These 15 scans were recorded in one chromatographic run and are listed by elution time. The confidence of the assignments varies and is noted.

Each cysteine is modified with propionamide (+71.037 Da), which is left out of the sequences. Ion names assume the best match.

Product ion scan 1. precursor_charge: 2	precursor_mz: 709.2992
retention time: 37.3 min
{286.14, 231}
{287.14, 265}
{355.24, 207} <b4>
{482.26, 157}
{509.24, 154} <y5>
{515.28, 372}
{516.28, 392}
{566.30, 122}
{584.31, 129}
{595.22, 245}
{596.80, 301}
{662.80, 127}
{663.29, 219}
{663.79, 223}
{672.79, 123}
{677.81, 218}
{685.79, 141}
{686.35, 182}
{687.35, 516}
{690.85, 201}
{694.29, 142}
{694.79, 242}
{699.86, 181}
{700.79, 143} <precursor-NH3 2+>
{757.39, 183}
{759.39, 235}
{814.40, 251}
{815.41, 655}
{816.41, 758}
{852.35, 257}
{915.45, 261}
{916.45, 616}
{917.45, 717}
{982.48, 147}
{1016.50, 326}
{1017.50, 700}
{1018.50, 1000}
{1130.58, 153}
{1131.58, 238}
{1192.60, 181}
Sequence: GILAADESVGSM(ox)AK with an iron(III) ion in place of three protons (+52.911 Da) (unlocalised) - 0.40; alternatively something unlisted - 0.60
Neutral mass: 1416.584 Da

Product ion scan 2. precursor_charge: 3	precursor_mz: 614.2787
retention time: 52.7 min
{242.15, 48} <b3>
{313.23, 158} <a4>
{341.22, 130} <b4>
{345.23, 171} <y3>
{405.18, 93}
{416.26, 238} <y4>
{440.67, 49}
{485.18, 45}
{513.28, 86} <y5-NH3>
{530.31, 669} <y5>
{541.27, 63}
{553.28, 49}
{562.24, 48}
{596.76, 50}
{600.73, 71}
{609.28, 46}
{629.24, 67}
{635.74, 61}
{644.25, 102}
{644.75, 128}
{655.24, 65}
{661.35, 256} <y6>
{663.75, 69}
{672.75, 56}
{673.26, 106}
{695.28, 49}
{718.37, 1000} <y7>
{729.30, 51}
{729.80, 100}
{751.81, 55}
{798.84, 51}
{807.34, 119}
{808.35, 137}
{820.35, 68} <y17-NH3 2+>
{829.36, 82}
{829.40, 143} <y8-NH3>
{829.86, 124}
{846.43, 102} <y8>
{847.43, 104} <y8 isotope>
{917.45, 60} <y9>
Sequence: AIGVLTSGGDAQGMNAAVR, carrying an iron(III) ion in place of three protons (+52.911 Da) at an undetermined site - 0.90
Neutral mass: 1839.814 Da

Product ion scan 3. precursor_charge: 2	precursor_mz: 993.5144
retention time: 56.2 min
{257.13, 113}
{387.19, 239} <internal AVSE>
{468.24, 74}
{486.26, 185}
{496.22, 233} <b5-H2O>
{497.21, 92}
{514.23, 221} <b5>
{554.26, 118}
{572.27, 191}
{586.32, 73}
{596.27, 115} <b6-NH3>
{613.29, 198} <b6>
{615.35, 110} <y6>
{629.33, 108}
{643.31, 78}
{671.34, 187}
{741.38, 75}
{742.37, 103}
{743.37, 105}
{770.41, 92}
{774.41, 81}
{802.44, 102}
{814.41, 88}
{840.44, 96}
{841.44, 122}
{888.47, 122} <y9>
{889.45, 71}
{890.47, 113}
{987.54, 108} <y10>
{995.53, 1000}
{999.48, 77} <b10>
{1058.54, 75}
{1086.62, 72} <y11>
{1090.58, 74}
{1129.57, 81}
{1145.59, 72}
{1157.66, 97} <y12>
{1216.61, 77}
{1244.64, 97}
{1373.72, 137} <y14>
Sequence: EQANAVSEAVVSSVNT(-h2o)VATK - 0.15; alternatively EQANAVSEAVVSSVNTVAT(-h2o)K - 0.15; alternatively something unlisted - 0.70
The peaks do not settle the modification site.
Neutral mass: 1985.014 Da

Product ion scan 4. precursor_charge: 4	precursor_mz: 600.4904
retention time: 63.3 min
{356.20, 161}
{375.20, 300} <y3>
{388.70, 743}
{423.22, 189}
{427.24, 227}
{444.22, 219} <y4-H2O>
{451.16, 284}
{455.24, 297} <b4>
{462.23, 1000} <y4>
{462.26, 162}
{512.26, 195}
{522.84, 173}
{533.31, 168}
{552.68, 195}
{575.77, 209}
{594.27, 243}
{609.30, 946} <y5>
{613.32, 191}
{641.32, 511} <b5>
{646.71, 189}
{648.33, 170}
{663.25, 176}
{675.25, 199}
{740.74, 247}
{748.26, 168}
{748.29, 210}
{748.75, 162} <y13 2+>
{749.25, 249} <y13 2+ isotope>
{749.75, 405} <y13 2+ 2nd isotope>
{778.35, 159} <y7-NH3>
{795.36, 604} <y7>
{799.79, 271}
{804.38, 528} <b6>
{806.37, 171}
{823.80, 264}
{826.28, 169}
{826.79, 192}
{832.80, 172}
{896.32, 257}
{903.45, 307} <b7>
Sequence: AFVHWYVGEGM(ox)EEGEFSEAR with an iron(III) ion in place of three protons (+52.911 Da); the site is not settled - 0.40; alternatively something unlisted - 0.60
Neutral mass: 2397.932 Da

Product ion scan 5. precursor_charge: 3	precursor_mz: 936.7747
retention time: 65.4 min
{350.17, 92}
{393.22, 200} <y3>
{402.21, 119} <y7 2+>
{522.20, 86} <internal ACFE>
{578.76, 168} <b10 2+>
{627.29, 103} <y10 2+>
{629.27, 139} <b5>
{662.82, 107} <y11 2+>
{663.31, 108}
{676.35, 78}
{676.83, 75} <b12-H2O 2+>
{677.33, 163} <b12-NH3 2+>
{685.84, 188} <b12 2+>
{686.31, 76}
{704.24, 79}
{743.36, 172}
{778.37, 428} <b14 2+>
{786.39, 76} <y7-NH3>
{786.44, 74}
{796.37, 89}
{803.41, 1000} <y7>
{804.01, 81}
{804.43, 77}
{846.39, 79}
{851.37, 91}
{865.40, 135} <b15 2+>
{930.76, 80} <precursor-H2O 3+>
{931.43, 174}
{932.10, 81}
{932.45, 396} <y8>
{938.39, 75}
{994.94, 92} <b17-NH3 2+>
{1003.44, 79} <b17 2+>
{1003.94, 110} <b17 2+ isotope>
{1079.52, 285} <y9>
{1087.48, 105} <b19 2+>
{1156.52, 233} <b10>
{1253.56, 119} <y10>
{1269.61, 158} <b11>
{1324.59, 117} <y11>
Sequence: AYHEQLS(fo)VAEITNACFEPANQM(ox)VK - 0.35; alternatively something unlisted - 0.65
Neutral mass: 2807.302 Da

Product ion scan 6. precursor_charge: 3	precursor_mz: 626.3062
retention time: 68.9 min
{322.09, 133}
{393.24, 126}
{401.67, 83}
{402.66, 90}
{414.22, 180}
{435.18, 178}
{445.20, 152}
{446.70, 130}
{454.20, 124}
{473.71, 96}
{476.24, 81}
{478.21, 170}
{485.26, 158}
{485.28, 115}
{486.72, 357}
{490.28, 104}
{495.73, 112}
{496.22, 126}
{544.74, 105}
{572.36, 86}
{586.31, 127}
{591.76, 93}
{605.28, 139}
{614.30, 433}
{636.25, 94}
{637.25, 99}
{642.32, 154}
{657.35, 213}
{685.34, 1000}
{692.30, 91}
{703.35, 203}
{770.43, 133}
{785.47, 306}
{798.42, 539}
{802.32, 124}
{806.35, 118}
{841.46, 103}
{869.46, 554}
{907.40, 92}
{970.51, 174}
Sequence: not identified
Neutral mass: 1875.897 Da

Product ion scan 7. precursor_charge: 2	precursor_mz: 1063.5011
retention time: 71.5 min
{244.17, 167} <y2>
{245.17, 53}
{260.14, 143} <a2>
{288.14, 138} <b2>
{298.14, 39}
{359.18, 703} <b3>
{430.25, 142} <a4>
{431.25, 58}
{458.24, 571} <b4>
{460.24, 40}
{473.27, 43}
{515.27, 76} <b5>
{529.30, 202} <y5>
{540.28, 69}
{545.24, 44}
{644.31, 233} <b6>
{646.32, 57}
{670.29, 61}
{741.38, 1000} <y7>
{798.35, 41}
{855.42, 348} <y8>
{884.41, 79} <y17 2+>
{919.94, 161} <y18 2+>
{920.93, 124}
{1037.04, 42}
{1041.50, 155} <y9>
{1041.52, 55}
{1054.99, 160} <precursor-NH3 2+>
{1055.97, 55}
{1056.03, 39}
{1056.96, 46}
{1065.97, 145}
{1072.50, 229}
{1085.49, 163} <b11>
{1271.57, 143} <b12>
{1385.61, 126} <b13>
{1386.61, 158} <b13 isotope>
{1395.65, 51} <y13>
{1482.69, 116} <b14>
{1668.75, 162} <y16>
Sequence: CIAVGESDGS(-h2o)IWNPDGIDPK - 0.45; alternatively CIAVGESD(-h2o)GSIWNPDGIDPK - 0.40; alternatively CIAVGES(-h2o)DGSIWNPDGIDPK - 0.05
The peaks do not settle the modification site.
Neutral mass: 2124.988 Da

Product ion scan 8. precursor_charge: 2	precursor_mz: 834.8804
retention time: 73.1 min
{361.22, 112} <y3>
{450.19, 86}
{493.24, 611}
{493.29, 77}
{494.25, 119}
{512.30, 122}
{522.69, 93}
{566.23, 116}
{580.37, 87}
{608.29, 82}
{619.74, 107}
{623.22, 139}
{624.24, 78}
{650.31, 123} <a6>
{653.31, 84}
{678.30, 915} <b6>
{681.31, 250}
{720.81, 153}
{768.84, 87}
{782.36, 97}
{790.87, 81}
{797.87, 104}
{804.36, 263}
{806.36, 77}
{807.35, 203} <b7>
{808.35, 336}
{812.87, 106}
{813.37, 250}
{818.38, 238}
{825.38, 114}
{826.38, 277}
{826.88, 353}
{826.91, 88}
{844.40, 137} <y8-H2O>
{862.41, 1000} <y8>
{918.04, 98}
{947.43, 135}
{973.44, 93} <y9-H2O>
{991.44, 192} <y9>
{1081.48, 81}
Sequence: AILVDLEPGTMDSVR + an iron(III) ion in place of three protons (+52.911 Da) (site open) - 0.40; alternatively something unlisted - 0.60
Neutral mass: 1667.746 Da

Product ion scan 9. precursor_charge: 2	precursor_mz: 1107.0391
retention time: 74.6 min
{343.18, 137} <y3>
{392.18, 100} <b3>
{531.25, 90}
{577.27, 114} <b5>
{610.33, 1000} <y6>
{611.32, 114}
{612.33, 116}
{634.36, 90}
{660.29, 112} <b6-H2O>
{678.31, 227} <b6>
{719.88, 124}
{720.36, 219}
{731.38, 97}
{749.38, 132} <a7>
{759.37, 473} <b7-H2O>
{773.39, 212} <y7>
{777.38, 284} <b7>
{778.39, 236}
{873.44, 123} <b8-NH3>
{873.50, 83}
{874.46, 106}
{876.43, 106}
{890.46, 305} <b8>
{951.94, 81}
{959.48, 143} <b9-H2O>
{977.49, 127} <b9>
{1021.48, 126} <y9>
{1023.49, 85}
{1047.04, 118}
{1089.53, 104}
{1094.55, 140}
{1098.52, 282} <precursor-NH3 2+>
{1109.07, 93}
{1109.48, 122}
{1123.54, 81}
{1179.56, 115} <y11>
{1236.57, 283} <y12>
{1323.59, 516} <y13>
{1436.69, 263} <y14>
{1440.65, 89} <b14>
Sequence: DLYANTVLSGGTTM(ox)YPGIAD(-h2o)R - 0.85; alternatively something unlisted - 0.15
Calculated mass: 2212.0470 Da
Error: +7.5 ppm
Bond coverage: 11 of 20
Neutral mass: 2212.064 Da
Order not fixed by the main ion series: D1-Y3, A4-N5, G11-T12, T13-M14, P16-I18, A19-R21

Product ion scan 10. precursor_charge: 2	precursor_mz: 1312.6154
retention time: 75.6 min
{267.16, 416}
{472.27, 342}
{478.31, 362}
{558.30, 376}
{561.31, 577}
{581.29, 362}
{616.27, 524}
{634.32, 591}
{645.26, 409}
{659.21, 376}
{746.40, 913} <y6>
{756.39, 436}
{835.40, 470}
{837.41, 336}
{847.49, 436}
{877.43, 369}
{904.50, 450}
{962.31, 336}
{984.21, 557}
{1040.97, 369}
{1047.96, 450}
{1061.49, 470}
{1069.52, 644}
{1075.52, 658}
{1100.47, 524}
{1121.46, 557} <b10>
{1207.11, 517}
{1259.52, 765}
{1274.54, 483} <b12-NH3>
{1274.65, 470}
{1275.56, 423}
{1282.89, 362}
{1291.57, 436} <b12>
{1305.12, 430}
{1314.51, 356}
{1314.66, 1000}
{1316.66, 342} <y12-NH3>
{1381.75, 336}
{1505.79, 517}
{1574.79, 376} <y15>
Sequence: LNEDM(ox)ACSVAGITSDANVLTN(deam)ELR - 0.30; alternatively something unlisted - 0.70
Neutral mass: 2623.216 Da

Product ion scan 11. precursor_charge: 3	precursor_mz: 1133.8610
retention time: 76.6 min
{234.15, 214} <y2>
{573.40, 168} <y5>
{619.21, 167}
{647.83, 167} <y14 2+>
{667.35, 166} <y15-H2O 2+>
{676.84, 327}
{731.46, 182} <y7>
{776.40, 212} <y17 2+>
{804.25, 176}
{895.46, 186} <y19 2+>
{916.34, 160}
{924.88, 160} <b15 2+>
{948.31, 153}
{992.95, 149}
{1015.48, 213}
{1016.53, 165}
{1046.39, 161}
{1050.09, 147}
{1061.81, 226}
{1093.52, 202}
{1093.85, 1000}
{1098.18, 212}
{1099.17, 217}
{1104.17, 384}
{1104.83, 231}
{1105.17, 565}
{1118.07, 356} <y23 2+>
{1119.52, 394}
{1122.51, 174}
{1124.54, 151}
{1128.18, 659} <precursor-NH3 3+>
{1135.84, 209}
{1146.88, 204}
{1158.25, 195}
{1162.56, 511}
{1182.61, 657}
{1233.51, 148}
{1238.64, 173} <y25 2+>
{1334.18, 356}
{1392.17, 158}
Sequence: (fo)-ESESCDCLQGFQLTHSLGGGTGSGM(ox)GTLLISK - 0.30; alternatively something unlisted - 0.70
Neutral mass: 3398.561 Da

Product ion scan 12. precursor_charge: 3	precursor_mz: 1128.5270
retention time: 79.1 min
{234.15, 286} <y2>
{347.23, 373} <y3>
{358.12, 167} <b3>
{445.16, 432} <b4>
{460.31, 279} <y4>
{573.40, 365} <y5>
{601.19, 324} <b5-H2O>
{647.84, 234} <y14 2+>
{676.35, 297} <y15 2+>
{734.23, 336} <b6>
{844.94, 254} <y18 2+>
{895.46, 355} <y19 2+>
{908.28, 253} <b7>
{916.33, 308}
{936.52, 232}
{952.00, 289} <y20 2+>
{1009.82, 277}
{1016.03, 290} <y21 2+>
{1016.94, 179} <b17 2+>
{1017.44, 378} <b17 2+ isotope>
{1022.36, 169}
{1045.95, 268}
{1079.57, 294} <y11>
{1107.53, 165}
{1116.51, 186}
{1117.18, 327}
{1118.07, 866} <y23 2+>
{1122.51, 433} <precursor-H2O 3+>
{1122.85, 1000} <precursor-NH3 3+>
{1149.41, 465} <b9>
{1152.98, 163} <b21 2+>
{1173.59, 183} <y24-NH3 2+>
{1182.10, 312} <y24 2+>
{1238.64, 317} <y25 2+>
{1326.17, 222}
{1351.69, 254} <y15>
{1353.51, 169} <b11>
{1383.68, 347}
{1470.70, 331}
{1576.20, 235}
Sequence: (fo)-EAESCDCLQGFQLTHSLGGGTGSGM(ox)GTLLISK - 0.45; alternatively (fo)-EAESCDCLQGFQLTHSLGGGTGSGM(ox)GTLLLSK - 0.45
These differ only by I and L, which have the same mass.
Neutral mass: 3382.559 Da

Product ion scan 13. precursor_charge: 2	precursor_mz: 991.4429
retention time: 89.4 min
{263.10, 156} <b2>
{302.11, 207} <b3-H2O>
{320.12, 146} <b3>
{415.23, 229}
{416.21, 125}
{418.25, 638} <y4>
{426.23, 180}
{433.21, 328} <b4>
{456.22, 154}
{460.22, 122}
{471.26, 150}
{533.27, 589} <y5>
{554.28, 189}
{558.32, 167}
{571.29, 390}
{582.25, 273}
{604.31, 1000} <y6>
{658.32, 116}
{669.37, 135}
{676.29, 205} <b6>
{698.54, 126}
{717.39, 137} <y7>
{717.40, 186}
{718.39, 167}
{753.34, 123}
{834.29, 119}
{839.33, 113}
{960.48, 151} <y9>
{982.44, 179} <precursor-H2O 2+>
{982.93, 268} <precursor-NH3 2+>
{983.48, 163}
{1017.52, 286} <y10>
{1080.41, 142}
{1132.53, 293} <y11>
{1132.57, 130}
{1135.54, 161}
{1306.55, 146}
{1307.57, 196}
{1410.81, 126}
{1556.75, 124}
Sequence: (fo)-FSGLDQCDGGWLADGSVR - 0.85; alternatively something unlisted - 0.15
Calculated mass: 1980.8636 Da
Error: +3.9 ppm
Bond coverage: 11 of 17
Neutral mass: 1980.871 Da
Order not fixed by the main ion series: F1-S2, D5-Q6, G10-W11, G15-R18

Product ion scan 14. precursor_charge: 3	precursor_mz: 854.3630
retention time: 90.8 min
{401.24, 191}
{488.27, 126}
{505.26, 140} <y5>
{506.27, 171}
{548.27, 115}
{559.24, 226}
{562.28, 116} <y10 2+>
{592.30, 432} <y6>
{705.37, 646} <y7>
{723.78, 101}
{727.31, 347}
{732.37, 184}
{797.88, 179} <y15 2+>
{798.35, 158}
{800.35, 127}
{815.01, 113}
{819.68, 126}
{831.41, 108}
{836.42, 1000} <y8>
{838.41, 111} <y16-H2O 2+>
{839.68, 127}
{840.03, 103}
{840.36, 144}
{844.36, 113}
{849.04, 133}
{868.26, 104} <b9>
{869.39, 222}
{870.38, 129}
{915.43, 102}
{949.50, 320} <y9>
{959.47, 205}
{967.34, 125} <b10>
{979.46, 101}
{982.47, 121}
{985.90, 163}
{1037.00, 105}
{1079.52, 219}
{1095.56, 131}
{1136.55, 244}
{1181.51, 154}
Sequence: AEGSDVANAVLDGADCIMLSGETAK + an iron(III) ion in place of three protons (+52.911 Da) (site open) - 0.40; alternatively something unlisted - 0.60
Neutral mass: 2560.067 Da

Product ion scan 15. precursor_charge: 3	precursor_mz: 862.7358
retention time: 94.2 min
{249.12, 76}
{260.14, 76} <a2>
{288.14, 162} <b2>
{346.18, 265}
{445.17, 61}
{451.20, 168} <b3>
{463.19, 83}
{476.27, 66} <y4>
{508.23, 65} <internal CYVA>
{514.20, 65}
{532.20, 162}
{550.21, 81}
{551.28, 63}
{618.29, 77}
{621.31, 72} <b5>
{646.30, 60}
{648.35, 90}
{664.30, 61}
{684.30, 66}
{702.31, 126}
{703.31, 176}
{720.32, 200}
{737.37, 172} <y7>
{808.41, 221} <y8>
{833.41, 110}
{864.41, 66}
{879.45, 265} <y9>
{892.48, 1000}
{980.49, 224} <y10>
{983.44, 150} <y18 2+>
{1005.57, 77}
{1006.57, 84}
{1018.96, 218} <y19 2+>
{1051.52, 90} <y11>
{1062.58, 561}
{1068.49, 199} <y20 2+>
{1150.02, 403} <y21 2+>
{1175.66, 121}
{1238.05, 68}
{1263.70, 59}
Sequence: LCYVALDFEQEMATAASSSSLEK with a sodium ion in place of a proton (+21.982 Da) (unlocalised) - 0.90
Neutral mass: 2585.186 Da

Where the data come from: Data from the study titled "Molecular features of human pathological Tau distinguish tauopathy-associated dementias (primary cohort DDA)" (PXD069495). Organism: Homo sapiens. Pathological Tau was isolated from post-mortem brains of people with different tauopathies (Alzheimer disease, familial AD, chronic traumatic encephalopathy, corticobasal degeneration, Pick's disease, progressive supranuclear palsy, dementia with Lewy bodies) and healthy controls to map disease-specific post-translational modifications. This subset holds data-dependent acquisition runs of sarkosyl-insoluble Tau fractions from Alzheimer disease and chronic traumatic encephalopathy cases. The protease here was trypsin. Instrument = timsTOF Pro.